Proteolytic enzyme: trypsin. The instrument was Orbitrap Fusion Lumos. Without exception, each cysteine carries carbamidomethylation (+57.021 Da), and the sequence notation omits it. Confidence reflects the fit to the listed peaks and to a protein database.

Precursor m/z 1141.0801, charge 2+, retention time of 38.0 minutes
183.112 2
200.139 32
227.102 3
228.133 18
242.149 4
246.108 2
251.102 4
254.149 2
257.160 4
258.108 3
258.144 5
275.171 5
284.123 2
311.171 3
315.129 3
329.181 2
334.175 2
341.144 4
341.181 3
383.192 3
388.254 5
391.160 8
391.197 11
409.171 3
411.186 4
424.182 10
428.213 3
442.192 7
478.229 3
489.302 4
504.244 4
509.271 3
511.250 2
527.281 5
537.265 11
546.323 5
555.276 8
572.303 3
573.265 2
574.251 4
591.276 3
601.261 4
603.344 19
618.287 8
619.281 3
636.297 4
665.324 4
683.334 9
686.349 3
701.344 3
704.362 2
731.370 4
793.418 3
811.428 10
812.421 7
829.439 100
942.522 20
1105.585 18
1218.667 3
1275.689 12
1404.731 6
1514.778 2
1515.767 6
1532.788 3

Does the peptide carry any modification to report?
The answer is no.

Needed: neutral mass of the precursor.
By the relation M = (m/z − 1.00728) × 2, M is 2280.146 Da.

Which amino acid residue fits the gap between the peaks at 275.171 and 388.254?
The gap comes to 113.083. The residue that fits is leucine or isoleucine (L/I), residue mass 113.084.

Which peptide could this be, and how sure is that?
NIYSGTIQEGIYLPEGGTIQK
Estimated probability: 99%

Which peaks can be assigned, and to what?
275.171 is y2 +QK, 388.254 is y3 +I, 489.302 is y4 +T, 546.323 is y5 +G, 603.344 is y6 +G, 829.439 is y8 +PE, 942.522 is y9 +L, 1105.585 is y10 +Y, 1218.667 is y11 +I, 1275.689 is y12 +G, 1404.731 is y13 +E, 1532.788 is y14 +Q, 228.133 is b2 +NI, 391.197 is b3 +Y, 478.229 is b4 +S, 636.297 is b6 +GT, 257.160 is y2-H2O, 258.144 is y2-NH3, 811.428 is y8-H2O, 1514.778 is y14-H2O, 1515.767 is y14-NH3, 618.287 is b6-H2O, 731.370 is b7-H2O, 200.139 is a2, 227.102 is internal-PE, 242.149 is internal-IQ, 246.108 is internal-SGT, 251.102 is internal-YS, 258.108 is internal-QE, 284.123 is internal-PEG, 315.129 is internal-QEG, 329.181 is internal-GGTI, 334.175 is internal-GIY, 341.144 is internal-PEGG, 409.171 is internal-YSGT, 428.213 is internal-IQEG, 442.192 is internal-PEGGT, 555.276 is internal-PEGGTI

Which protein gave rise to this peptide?
Copper-containing nitrite reductase (Fjoh_2418, A5FH74), residues 337 to 357.

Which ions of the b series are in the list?
b2, b3, b4 and b6.

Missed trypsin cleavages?
It has none.